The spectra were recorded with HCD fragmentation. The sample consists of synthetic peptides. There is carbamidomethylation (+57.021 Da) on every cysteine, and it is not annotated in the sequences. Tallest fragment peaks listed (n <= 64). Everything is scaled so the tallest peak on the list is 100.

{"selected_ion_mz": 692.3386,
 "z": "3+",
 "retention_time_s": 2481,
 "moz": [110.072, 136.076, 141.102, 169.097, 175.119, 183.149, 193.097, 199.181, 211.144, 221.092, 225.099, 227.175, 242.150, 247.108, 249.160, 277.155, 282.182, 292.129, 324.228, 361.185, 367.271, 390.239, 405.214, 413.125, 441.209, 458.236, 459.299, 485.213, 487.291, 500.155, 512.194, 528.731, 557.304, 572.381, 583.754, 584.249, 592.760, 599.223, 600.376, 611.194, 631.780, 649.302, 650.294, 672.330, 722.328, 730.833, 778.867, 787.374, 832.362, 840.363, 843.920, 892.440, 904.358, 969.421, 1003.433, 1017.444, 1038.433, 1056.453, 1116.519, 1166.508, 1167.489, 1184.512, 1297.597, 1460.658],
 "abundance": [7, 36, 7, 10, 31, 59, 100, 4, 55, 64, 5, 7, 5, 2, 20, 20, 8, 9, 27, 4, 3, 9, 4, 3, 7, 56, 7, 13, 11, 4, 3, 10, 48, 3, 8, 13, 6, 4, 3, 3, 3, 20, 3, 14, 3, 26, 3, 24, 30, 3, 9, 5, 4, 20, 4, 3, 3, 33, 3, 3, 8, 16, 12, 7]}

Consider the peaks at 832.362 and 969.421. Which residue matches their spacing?
Subtraction gives 137.059, which matches the residue mass of histidine (H) (137.059).

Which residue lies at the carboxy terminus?
Arginine, R.

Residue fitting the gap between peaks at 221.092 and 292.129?
The two peaks differ by 71.037; this matches alanine (A), residue mass 71.037.

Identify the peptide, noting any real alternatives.
- GYAPLLYLQSHCDVPADR (prob. 99%)

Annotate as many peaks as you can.
110.072 imm(H), 136.076 imm(Y), 141.102 int AP-CO, 169.097 int AP, 175.119 y1, 183.149 int PL-CO, 193.097 a2, 199.181 int LL-CO, 211.144 int PL, 221.092 b2, 225.099 int SH, 227.175 int LL, 242.150 int LQ, 249.160 int LY-CO, 277.155 int LY, 282.182 int APL, 292.129 b3, 324.228 int PLL, 361.185 y3, 390.239 int LLY, 405.214 int YLQ, 413.125 int HCD, 441.209 y4-NH3, 458.236 y4, 485.213 y8++, 487.291 int PLLY, 500.155 int SHCD, 512.194 int HCDV, 528.731 y9++, 557.304 y5, 583.754 y10-H2O++, 584.249 y10-NH3++, 592.760 y10++, 600.376 int PLLYL, 649.302 y11++, 672.330 y6, 730.833 y12++, 778.867 y13-NH3++, 787.374 y13++, 832.362 y7, 843.920 y14++, 892.440 y15++, 969.421 y8, 1038.433 y9-H2O, 1056.453 y9, 1166.508 y10-H2O, 1167.489 y10-NH3, 1184.512 y10, 1297.597 y11, 1460.658 y12